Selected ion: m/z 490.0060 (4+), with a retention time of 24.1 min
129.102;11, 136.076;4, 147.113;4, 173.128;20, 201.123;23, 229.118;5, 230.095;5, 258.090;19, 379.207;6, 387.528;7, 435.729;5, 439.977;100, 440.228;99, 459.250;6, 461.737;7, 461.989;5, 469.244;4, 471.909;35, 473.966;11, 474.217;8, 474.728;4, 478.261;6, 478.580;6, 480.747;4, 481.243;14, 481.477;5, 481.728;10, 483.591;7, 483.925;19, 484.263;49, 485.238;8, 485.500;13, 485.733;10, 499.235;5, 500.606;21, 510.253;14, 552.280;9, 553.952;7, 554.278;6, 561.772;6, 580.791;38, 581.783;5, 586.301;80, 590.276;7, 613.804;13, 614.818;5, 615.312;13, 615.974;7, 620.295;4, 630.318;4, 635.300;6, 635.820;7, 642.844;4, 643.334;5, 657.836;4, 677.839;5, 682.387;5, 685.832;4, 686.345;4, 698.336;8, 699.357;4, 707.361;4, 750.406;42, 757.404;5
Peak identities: y14++ (750.406), y14+++ (500.606), y15+++ +C[Carbamidomethyl] (553.952), y16+++ +P (586.301), y16++++ (439.977), y17+++ +S (615.312), y17++++ (461.737), b2 +LS (201.123), b12-NH3++ (635.820), a2 (173.128), p-H2O++++ (485.500), y16++++ isotope (440.228), y17++++ isotope (461.989)
Suggested sequence: LSPC[Carbamidomethyl]PPTRSPPPSTLHGR [weak]
Precursor neutral mass: 1955.995 Da

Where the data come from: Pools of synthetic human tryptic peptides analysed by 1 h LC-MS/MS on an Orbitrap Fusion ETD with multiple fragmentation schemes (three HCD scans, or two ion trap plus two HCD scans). Conditions of this sample: run type: standard. For these spectra the fragmentation method was HCD. The sample consists of synthetic peptides.